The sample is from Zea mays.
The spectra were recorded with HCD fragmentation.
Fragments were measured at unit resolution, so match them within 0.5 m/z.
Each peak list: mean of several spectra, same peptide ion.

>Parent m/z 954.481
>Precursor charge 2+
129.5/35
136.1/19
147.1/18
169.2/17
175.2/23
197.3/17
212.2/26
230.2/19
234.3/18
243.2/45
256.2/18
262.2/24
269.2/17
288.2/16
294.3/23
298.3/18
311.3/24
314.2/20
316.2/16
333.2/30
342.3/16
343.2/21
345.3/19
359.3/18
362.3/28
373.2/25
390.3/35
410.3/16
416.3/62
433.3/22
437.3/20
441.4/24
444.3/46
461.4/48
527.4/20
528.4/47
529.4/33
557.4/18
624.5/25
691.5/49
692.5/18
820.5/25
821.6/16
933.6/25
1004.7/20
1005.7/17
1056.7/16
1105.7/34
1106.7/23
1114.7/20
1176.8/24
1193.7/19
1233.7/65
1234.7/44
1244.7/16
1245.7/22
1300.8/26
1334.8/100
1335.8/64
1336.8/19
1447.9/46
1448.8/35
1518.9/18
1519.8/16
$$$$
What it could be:
1. GANFAITGATALEYSFFK (0.99)
Calculated mass: 1906.9465 Da
Cleavages seen: 15 of 17
Stretches of unproven order: G1-N3
Assigned peaks: 136.1 -> immonium Y, 147.1 -> y1, 243.2 -> b3, 294.3 -> y2, 362.3 -> a4, 373.2 -> b4-NH3, 390.3 -> b4, 433.3 -> a5, 441.4 -> y3, 444.3 -> b5-NH3, 461.4 -> b5, 528.4 -> y4, 557.4 -> b6-NH3, 691.5 -> y5, 692.5 -> y5 13C, 820.5 -> y6, 821.6 -> y6 13C, 933.6 -> y7, 1004.7 -> y8, 1105.7 -> y9, 1106.7 -> y9 13C, 1176.8 -> y10, 1233.7 -> y11, 1234.7 -> y11 13C, 1334.8 -> y12, 1335.8 -> y12 13C, 1447.9 -> y13, 1448.8 -> y13 13C, 1518.9 -> y14, 1519.8 -> y14 13C